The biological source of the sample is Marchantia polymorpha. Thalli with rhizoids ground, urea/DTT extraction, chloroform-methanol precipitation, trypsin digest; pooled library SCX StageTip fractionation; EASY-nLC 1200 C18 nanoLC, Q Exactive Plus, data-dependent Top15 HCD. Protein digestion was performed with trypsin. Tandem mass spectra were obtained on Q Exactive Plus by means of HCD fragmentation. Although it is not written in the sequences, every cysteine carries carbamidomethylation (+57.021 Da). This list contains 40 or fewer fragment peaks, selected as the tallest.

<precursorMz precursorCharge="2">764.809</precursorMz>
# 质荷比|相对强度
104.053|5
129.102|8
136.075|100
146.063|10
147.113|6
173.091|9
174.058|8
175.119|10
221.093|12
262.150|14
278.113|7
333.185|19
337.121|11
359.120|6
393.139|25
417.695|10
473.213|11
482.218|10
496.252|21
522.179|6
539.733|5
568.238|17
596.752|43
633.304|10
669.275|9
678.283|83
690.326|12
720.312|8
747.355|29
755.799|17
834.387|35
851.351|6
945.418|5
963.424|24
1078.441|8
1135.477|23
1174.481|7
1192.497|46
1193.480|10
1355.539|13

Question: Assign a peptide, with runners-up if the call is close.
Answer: {"[Acetyl]-MYGGDESGGHYASR": "99%"}

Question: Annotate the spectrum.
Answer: 104.053: immonium M, 136.075: immonium Y, 146.063: a1, 174.058: b1, 175.119: y1, 221.093: int YG, 262.150: y2, 278.113: int YGG, 333.185: y3, 337.121: b2, 359.120: int GGDE, 393.139: int YGGD, 417.695: y8++, 473.213: y9-H2O++, 482.218: y9++, 496.252: y4, 539.733: y10++, 568.238: y11++, 596.752: y12++, 633.304: y5, 669.275: y13-H2O++, 678.283: y13++, 690.326: y6, 747.355: y7, 755.799: prec-H2O++, 834.387: y8, 945.418: y9-H2O, 963.424: y9, 1078.441: y10, 1135.477: y11, 1174.481: y12-H2O, 1192.497: y12

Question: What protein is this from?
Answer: RanBP2-type domain-containing protein (MARPO_0094s0058, A0A2R6WGA7), residues 1 to 14.